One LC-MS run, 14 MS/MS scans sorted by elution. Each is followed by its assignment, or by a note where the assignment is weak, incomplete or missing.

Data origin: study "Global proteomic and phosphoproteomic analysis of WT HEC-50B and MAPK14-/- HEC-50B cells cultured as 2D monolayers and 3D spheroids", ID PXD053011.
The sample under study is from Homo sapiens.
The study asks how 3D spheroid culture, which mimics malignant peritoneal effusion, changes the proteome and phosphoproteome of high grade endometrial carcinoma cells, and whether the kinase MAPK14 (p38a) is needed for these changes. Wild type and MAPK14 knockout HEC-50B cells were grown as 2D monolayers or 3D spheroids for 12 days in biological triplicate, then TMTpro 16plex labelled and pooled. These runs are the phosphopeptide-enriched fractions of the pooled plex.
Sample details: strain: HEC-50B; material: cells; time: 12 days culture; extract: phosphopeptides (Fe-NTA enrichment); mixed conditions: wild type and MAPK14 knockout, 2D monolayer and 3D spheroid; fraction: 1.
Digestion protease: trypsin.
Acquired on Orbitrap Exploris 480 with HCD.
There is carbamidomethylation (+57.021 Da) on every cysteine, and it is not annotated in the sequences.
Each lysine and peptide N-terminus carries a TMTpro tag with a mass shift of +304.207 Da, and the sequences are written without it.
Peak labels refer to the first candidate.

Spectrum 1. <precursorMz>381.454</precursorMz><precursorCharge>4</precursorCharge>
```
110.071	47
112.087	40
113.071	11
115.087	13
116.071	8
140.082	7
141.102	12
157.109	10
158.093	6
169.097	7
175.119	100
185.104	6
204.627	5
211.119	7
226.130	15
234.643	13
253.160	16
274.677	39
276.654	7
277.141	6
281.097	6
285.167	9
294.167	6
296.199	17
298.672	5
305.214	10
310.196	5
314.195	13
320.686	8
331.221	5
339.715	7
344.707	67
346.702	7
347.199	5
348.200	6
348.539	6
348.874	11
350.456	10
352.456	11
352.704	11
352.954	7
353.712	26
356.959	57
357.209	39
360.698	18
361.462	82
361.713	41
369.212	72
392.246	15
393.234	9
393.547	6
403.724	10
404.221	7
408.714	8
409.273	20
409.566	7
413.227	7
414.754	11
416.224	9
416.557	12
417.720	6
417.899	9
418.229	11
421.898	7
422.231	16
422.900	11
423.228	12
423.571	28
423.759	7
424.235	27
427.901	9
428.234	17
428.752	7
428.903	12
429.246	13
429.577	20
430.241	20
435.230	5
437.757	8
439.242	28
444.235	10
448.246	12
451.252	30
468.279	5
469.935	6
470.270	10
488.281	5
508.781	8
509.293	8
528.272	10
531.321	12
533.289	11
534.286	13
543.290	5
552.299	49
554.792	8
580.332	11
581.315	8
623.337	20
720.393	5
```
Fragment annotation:
175.119: y1 +R
331.221: y2 +R
468.279: y3 +H
234.643: y3++
285.167: y4++ +T
320.686: y5++ +A
369.212: y6++ +P
392.246: b1 +S
274.677: b2++ +R
310.196: b3++ +A
157.109: y1-H2O
158.093: y1-NH3
314.195: y2-NH3
451.252: y3-NH3
226.130: y3-NH3++
552.299: y4-NH3
276.654: y4-NH3++
623.337: y5-NH3
720.393: y6-NH3
360.698: y6-NH3++
403.724: y7-H3PO4++
439.242: y8-H3PO4++
531.321: b2-NH3
344.707: b4-H3PO4++
393.234: b5-H3PO4++
428.752: b6-H3PO4++
356.959: precursor-H3PO4++++
141.102: int(PA-CO)
169.097: int(PA)
294.167: int(HR)
110.071: imm. H
112.087: imm. R-NH3
305.214: intact tag
357.209: precursor-H3PO4++++ isotope
Putative IDs:
#1 SRAS[+79.9663]PATHRR (very high)

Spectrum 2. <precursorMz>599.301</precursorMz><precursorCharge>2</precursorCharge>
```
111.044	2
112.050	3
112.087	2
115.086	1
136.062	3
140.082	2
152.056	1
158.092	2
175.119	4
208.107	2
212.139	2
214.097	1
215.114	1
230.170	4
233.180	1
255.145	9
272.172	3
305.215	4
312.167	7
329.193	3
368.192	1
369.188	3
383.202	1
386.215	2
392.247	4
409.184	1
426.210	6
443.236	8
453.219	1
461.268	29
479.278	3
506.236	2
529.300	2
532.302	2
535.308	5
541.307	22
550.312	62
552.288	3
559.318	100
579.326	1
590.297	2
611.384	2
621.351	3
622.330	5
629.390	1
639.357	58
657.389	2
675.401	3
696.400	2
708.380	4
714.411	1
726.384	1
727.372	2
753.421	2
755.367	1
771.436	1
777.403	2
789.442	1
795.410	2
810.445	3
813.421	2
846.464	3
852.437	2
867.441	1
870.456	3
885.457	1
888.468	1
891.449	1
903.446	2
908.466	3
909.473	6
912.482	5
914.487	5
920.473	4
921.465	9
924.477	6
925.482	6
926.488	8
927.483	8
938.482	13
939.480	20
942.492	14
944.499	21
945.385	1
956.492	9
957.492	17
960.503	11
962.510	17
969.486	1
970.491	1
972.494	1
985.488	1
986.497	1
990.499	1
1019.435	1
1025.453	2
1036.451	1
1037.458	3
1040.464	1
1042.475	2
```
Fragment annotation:
175.119: y1 +R
272.172: y2 +P
329.193: y3 +G
386.215: y4 +G
443.236: y5 +G
639.357: y7 +PV
392.247: b1 +S
755.367: b4 +S[+79.9663]PV
158.092: y1-NH3
255.145: y2-NH3
312.167: y3-NH3
369.188: y4-NH3
426.210: y5-NH3
622.330: y7-NH3
708.380: y8-H3PO4
461.268: b2-H3PO4
657.389: b4-H3PO4
714.411: b5-H3PO4
771.436: b6-H3PO4
727.372: a4
550.312: precursor-H3PO4++
590.297: precursor-H2O++
368.192: int(PVGGG)
112.087: imm. R-NH3
305.215: intact tag
Putative IDs:
#1 SS[+79.9663]PVGGGPR (very high)

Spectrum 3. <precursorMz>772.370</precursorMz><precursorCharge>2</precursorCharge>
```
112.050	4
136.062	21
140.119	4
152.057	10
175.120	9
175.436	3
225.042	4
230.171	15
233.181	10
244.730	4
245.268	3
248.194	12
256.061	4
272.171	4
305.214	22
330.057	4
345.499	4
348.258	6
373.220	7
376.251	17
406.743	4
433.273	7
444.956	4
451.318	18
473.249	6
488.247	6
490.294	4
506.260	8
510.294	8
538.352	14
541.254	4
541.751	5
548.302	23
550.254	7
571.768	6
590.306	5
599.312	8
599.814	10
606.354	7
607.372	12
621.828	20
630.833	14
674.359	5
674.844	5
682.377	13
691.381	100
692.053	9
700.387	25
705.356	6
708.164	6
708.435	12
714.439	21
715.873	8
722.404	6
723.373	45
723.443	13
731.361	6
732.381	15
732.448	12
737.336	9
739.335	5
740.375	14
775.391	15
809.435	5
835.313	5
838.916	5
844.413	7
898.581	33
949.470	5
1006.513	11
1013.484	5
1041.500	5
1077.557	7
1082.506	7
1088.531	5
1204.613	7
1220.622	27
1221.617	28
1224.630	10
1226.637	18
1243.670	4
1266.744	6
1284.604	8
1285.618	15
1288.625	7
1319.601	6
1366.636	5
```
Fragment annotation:
451.318: y1 +K
538.352: y2 +S
705.356: y3 +S[+79.9663]
376.251: b1 +A
433.273: b2 +G
490.294: b3 +G
607.372: y3-H3PO4
722.404: y4-H3PO4
809.435: y5-H3PO4
1013.484: y7-H3PO4
775.391: b6-CH4SO
348.258: a1
740.375: precursor-CH4SO++
305.214: intact tag
Putative IDs:
#1 AGGM[+15.9949]SDS[+79.9663]SK (very high)

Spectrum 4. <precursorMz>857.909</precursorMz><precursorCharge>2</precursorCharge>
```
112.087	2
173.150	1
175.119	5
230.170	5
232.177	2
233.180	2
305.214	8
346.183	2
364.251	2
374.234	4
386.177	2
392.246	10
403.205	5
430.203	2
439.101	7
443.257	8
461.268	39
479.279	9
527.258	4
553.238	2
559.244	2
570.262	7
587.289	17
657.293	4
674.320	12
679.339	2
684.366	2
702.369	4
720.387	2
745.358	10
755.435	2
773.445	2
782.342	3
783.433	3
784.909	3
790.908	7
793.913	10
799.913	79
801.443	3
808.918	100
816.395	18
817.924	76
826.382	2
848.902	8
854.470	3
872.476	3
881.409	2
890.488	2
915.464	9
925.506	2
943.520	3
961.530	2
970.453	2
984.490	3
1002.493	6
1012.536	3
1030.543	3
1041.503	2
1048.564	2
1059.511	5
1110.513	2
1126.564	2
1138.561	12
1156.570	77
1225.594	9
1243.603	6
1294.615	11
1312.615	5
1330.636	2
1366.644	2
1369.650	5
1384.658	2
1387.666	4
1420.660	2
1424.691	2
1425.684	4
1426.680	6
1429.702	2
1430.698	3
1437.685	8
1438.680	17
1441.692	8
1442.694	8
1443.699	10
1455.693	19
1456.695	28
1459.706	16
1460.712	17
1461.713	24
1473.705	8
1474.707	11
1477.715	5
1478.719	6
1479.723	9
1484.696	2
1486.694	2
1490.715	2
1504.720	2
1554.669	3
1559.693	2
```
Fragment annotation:
175.119: y1 +R
346.183: y4 +GGG
403.205: y5 +G
587.289: y7 +PS
674.320: y8 +S
745.358: y9 +A
816.395: y10 +A
915.464: y11 +V
1002.493: y12 +S
1059.511: y13 +G
1156.570: y14 +P
392.246: b1 +S
559.244: b2 +S[+79.9663]
970.453: b7
1312.615: b11
386.177: y5-NH3
570.262: y7-NH3
657.293: y8-NH3
984.490: y12-H2O
1138.561: y14-H2O
461.268: b2-H3PO4
702.369: b5-H3PO4
782.342: b5-H2O
801.443: b6-H3PO4
881.409: b6-H2O
872.476: b7-H3PO4
943.520: b8-H3PO4
1030.543: b9-H3PO4
1110.513: b9-H2O
364.251: a1
808.918: precursor-H3PO4++
848.902: precursor-H2O++
112.087: imm. R-NH3
305.214: intact tag
Putative IDs:
#1 SS[+79.9663]PGSVAASPSGGGGR (high)
#2 S[+79.9663]SPGSVAASPSGGGGR (very low)
The fragments leave the site open.

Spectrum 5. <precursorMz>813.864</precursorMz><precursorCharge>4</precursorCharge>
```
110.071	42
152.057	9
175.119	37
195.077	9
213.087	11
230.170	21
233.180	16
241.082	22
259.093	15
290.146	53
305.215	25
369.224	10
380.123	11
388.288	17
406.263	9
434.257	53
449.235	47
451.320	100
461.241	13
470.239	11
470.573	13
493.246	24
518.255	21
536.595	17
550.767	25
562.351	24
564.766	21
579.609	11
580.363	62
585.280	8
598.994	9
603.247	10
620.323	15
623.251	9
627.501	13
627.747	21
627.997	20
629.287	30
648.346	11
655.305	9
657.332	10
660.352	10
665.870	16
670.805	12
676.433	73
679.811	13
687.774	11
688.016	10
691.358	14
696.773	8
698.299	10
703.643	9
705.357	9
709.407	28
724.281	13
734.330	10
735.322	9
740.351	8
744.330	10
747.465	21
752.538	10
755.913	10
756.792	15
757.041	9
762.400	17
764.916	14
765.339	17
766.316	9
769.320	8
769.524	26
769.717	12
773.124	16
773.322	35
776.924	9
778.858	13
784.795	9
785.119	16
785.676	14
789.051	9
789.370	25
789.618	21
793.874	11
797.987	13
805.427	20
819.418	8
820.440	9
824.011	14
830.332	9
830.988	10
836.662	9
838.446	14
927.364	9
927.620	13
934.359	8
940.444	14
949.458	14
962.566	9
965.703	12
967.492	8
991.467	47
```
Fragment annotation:
175.119: y1 +R
290.146: y2 +D
518.255: y4 +ID
734.330: y6 +TD
648.346: y8++ +KE
434.257: b1 +E
620.323: b3 +GE
691.358: b4 +A
762.400: b5 +A
819.418: b6 +G
991.467: b8 +GD
564.766: b9++ +H
629.287: b10++ +E
679.811: b11++ +T
744.330: b12++ +E
949.458: y14-H3PO4++
670.805: b11-H2O++
735.322: b12-H2O++
406.263: a1
110.071: imm. H
305.215: intact tag
Putative IDs:
#1 EGEAAGGDHETESTS[+79.9663]DKETDIDDR (very low)
#2 EGEAAGGDHETES[+79.9663]TSDKETDIDDR (very low)
#3 EGEAAGGDHETEST[+79.9663]SDKETDIDDR (very low)
#4 EGEAAGGDHET[+79.9663]ESTSDKETDIDDR (very low)
The fragments leave the site open.

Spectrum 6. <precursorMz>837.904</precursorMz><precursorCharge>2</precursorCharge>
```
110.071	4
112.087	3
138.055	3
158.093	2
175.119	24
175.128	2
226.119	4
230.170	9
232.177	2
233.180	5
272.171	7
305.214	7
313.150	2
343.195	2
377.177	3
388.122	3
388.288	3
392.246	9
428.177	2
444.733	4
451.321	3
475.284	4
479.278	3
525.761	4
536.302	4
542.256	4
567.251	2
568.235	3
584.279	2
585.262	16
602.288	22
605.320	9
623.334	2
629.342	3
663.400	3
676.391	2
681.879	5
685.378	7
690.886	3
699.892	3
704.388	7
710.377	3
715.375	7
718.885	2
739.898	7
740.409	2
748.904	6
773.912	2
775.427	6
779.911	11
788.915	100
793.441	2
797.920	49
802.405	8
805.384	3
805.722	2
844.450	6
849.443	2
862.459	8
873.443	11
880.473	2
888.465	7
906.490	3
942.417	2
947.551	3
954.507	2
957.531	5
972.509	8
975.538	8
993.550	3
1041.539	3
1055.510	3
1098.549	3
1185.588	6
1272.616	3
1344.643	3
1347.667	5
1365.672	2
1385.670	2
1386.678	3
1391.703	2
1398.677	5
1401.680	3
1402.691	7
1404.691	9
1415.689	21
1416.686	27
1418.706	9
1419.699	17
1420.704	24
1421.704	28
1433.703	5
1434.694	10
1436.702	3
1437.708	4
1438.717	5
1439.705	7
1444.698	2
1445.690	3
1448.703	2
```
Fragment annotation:
175.119: y1 +R
377.177: y3 +SD
602.288: y5 +PQ
715.375: y6 +L
802.405: y7 +S
873.443: y8 +A
972.509: y9 +V
392.246: b1 +S
479.278: b2 +S
536.302: b3 +G
1385.670: b11
158.093: y1-NH3
584.279: y5-H2O
585.262: y5-NH3
954.507: y9-H2O
1041.539: y10-H3PO4
1098.549: y11-H3PO4
1185.588: y12-H3PO4
605.320: b4-H3PO4
704.388: b5-H3PO4
775.427: b6-H3PO4
862.459: b7-H3PO4
942.417: b7-H2O
975.538: b8-H3PO4
1055.510: b8-H2O
788.915: precursor-H3PO4++
313.150: int(PQS)
428.177: int(PQSD)
112.087: imm. R-NH3
305.214: intact tag
1386.678: b11 isotope
Putative IDs:
#1 SSGS[+79.9663]VASLPQSDR (very high)

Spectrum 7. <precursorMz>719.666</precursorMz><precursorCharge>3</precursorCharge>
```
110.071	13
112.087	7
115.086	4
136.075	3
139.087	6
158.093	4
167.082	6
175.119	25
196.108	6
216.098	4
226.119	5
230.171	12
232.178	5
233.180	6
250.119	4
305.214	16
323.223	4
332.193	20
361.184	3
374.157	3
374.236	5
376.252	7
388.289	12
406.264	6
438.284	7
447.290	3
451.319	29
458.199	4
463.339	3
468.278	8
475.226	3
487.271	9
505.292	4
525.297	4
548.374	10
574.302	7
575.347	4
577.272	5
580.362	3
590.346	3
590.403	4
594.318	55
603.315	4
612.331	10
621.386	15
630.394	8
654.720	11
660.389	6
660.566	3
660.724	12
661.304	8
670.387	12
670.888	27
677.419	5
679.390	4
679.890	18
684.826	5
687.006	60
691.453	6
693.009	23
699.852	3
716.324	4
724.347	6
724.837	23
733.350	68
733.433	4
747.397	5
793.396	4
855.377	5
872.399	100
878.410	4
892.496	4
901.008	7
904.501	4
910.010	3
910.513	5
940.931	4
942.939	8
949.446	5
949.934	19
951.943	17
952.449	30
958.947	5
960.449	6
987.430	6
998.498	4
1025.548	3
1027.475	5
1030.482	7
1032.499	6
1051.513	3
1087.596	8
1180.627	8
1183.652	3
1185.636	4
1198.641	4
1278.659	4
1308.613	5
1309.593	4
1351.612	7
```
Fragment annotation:
175.119: y1 +R
361.184: y3 +GE
475.226: y4 +N
661.304: y5 +W
872.399: y7 +PN
987.430: y8 +D
684.826: y11++ +PQR
733.350: y12++ +P
468.278: b1 +Y
525.297: b2 +G
158.093: y1-NH3
458.199: y4-NH3
855.377: y7-NH3
1351.612: y11-NH3
724.347: y12-H2O++
724.837: y12-NH3++
594.318: b3-H3PO4
577.272: b7-NH3++
699.852: b10-H3PO4++
942.939: b14-H3PO4++
687.006: precursor-H3PO4+++
226.119: int(PQ)
112.087: imm. R-NH3
136.075: imm. Y
305.214: intact tag
Putative IDs:
#1 YGS[+79.9663]PPQRDPNWNGER (very high)

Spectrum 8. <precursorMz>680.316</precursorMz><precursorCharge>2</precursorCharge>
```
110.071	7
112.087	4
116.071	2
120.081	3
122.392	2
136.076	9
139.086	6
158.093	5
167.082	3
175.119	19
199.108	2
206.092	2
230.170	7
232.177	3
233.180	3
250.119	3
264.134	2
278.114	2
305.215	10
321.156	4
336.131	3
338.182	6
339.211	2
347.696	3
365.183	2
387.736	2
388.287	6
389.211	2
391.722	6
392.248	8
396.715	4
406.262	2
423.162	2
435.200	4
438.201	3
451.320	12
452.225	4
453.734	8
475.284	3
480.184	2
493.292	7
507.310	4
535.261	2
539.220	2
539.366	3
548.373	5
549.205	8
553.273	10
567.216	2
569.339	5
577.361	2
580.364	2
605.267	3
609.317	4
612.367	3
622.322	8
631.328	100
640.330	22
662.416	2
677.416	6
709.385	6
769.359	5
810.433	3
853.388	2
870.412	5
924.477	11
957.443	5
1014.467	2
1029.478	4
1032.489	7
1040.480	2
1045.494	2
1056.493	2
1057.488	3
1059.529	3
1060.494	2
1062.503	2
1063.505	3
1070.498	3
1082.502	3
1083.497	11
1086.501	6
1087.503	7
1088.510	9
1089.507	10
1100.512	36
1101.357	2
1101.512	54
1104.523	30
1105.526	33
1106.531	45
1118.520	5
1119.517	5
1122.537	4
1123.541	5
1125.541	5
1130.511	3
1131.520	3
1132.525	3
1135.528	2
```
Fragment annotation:
175.119: y1 +R
338.182: y2 +Y
452.225: y3 +N
553.273: y4 +T
392.248: b1 +S
493.292: b2 +T
158.093: y1-NH3
321.156: y2-NH3
435.200: y3-NH3
535.261: y4-H2O
769.359: y6-H3PO4
870.412: y7-H3PO4
475.284: b2-H2O
709.385: b4-H3PO4
810.433: b5-H3PO4
924.477: b6-H3PO4
612.367: a3
631.328: precursor-H3PO4++
112.087: imm. R-NH3
120.081: imm. F
136.076: imm. Y
305.215: intact tag
Putative IDs:
#1 STFS[+79.9663]TNYR (high)

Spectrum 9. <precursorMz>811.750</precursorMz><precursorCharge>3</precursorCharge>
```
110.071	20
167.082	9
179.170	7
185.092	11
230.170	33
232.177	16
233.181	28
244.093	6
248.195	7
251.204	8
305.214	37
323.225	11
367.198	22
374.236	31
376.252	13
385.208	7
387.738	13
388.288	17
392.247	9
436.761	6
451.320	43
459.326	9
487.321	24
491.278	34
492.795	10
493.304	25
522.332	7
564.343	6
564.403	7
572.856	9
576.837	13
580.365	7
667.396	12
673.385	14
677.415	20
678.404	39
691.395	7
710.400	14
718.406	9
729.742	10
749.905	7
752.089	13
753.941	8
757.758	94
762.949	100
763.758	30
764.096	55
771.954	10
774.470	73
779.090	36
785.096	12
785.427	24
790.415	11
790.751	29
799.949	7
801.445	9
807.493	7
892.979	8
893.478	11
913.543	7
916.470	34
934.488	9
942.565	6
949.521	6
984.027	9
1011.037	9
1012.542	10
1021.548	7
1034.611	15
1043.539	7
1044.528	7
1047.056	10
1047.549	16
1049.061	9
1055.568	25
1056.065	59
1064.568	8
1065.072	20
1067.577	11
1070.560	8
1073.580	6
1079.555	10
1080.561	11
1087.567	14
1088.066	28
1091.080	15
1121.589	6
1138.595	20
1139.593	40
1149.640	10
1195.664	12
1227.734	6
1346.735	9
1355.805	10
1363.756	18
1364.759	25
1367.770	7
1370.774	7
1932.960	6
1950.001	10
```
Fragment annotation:
451.320: y1 +K
580.365: y2 +E
677.415: y3 +P
774.470: y4 +P
387.738: y4++
522.332: y6++ +LR
572.856: y7++ +T
710.400: y9++ +QM[+15.9949]
913.543: y5-NH3
564.343: y7-NH3++
1227.734: y8-CH4SO
1355.805: y9-CH4SO
678.404: y9-CH4SO++
487.321: b2-H3PO4
673.385: b4-H3PO4
801.445: b5-H3PO4
916.470: b6-H3PO4
1044.528: b7-H3PO4
779.090: precursor-H3PO4+++
790.415: precursor-CH4SO+++
305.214: intact tag
790.751: precursor-CH4SO+++ isotope
Putative IDs:
#1 S[+79.9663]LGEQDQM[+15.9949]TLRPPEK (very high)

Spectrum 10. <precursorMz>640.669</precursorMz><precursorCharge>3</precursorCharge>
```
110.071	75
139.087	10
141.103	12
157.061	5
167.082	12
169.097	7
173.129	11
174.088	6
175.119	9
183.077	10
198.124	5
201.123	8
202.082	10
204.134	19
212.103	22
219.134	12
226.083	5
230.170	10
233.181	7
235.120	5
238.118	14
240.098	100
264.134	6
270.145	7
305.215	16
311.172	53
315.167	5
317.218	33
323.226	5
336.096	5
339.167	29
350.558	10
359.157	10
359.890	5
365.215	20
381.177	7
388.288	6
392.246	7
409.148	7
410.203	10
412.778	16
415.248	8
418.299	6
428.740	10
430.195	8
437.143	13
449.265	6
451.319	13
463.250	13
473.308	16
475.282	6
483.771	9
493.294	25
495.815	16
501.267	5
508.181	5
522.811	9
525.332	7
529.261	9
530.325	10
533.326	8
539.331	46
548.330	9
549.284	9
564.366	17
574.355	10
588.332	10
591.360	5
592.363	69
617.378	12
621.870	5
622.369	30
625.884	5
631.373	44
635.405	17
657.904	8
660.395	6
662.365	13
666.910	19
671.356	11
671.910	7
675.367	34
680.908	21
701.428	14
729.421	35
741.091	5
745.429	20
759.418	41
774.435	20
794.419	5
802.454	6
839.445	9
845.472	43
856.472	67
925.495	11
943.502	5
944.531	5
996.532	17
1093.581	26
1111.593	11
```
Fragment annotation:
219.134: y2 +SI
412.778: b2++ +KS
794.419: b9++
201.123: y2-H2O
315.167: y3-H2O
495.815: b4-H3PO4++
539.331: b5-H3PO4++
631.373: b7-H3PO4++
671.356: b7-H2O++
680.908: b8-H3PO4++
745.429: b9-H3PO4++
802.454: b10-H3PO4++
305.215: intact tag
Putative IDs:
#1 KSPS[+79.9663]SPSVENSI (moderate)
#2 KSPSS[+79.9663]PSVENSI (very low)
The fragments leave the site open.

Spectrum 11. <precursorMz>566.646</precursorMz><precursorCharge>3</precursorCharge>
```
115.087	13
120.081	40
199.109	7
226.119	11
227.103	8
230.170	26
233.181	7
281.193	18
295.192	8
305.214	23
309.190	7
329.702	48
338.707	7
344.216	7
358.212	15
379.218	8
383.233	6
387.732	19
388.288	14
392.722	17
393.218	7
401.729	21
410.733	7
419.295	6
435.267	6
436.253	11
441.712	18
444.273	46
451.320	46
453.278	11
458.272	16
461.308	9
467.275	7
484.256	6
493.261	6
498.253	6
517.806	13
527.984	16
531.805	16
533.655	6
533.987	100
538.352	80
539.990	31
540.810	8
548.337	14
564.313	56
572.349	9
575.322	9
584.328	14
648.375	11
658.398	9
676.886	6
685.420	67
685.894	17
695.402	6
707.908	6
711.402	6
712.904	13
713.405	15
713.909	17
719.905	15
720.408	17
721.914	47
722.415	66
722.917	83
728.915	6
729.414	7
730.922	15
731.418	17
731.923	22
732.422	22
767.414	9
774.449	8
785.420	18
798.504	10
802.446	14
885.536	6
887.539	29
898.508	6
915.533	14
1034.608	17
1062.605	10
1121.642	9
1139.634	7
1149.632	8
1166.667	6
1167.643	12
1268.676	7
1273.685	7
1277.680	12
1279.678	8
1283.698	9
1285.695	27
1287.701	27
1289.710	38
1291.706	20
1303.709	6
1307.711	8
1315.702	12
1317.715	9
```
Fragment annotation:
451.320: y1 +K
538.352: y2 +S
685.420: y3 +F
798.504: y4 +I
885.536: y5 +S
295.192: b3++ +RGA
1139.634: y9-H3PO4
572.349: b3-NH3
658.398: b4-H3PO4
329.702: b4-H3PO4++
358.212: b5-H3PO4++
802.446: b6-H3PO4
401.729: b6-H3PO4++
441.712: b6-H2O++
915.533: b7-H3PO4
458.272: b7-H3PO4++
498.253: b7-H2O++
1062.605: b8-H3PO4
531.805: b8-H3PO4++
1149.632: b9-H3PO4
575.322: b9-H3PO4++
533.987: precursor-H3PO4+++
120.081: imm. F
305.214: intact tag
Putative IDs:
#1 RGAS[+79.9663]GSIFSK (very high)

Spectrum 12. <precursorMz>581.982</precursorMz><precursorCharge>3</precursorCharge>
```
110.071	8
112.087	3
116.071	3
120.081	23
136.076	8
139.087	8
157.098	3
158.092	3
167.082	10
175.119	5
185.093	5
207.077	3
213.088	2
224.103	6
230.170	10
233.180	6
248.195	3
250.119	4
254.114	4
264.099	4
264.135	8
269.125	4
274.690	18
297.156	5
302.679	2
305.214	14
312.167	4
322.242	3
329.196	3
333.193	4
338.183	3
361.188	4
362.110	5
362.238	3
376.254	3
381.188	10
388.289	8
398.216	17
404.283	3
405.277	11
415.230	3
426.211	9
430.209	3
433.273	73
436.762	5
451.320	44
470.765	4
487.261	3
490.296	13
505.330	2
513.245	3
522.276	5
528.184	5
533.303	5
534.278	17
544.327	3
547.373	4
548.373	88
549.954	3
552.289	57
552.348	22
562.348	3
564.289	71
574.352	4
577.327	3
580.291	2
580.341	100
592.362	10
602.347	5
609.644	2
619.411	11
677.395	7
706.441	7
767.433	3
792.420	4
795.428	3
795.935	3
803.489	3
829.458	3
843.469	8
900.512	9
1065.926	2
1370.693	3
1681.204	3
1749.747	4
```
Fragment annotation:
451.320: y1 +K
548.373: y2 +P
274.690: y2++
619.411: y3 +A
706.441: y4 +S
803.489: y5 +P
534.278: y7++ +PS[+79.9663]
433.273: b1 +Q
580.341: b2 +F
677.395: b3 +P
436.762: y6-H3PO4++
843.469: b5-H3PO4
405.277: a1
552.348: a2
157.098: int(PS-CO)
167.082: int(PS-H2O)
185.093: int(PS)
362.110: int(PPS[+79.9663])
120.081: imm. F
305.214: intact tag
Putative IDs:
#1 QFPPS[+79.9663]PSAPK (very high)

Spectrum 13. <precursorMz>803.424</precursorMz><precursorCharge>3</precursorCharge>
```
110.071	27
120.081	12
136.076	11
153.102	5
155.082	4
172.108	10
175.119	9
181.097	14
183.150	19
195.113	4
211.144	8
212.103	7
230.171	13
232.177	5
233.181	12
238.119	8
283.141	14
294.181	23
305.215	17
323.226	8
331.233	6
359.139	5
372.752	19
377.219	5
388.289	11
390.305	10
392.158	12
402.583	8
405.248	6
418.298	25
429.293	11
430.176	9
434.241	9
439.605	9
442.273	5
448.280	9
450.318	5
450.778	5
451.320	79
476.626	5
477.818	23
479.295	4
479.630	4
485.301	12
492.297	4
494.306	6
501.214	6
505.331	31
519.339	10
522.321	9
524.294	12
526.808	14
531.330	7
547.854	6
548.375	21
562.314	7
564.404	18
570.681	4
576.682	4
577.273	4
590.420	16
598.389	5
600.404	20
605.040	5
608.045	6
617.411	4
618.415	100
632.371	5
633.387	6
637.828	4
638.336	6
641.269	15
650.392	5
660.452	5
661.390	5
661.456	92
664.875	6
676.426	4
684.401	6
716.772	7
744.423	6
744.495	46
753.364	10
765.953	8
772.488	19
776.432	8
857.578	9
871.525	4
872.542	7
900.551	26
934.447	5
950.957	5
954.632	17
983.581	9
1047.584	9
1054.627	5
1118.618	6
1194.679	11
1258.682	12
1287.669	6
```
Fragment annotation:
451.320: y1 +K
564.404: y2 +L
661.456: y3 +P
331.233: y3++
526.808: y6++ +PIT[+79.9663]
418.298: b1 +I
505.331: b2 +S
618.415: b3 +L
772.488: b5 +PG
900.551: b6 +Q
1047.584: b7 +M[+15.9949]
1118.618: b8 +A
744.495: y4-H3PO4
372.752: y4-H3PO4++
857.578: y5-H3PO4
429.293: y5-H3PO4++
954.632: y6-H3PO4
477.818: y6-H3PO4++
600.404: b3-H2O
983.581: b7-CH4SO
1054.627: b8-CH4SO
1258.682: b10-H3PO4
390.305: a1
590.420: a3
155.082: int(PG)
183.150: int(LP-CO)
211.144: int(LP)
283.141: int(PGQ)
392.158: int(T[+79.9663]PI)
430.176: int(PGQM[+15.9949])
501.214: int(PGQM[+15.9949]A)
305.215: intact tag
Putative IDs:
#1 ISLPGQM[+15.9949]AGT[+79.9663]PIT[+79.9663]PLK (very high)

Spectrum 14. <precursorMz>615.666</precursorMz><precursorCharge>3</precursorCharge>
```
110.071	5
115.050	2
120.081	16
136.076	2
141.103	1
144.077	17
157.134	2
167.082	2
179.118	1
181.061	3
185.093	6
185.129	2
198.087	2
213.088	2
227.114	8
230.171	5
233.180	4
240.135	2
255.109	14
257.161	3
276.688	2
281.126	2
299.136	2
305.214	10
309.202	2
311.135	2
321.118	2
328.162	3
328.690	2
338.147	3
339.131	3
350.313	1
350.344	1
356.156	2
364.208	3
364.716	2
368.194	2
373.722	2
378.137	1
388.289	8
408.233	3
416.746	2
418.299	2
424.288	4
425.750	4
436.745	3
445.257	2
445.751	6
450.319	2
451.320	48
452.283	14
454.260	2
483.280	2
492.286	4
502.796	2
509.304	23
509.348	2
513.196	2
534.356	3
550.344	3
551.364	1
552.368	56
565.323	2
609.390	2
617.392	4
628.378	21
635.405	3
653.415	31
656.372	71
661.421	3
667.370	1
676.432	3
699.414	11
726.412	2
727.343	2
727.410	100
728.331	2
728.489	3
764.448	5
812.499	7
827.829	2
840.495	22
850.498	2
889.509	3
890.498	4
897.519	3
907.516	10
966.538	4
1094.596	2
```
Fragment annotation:
451.320: y1 +K
552.368: y2 +T
276.688: y2++
653.415: y3 +T
452.283: b1 +F
509.304: b2 +G
656.372: b3 +F
727.410: b4 +A
840.495: b5 +I
897.519: b6 +G
534.356: y2-H2O
635.405: y3-H2O
764.448: y4-NH3
850.498: y5-H3PO4
425.750: y5-H3PO4++
907.516: y6-H3PO4
454.260: y6-H3PO4++
966.538: b7-H3PO4
1094.596: b8-H3PO4
424.288: a1
628.378: a3
699.414: a4
812.499: a5
157.134: int(AI-CO)
185.129: int(AI)
120.081: imm. F
305.214: intact tag
Putative IDs:
#1 FGFAIGS[+79.9663]QTTK (very high)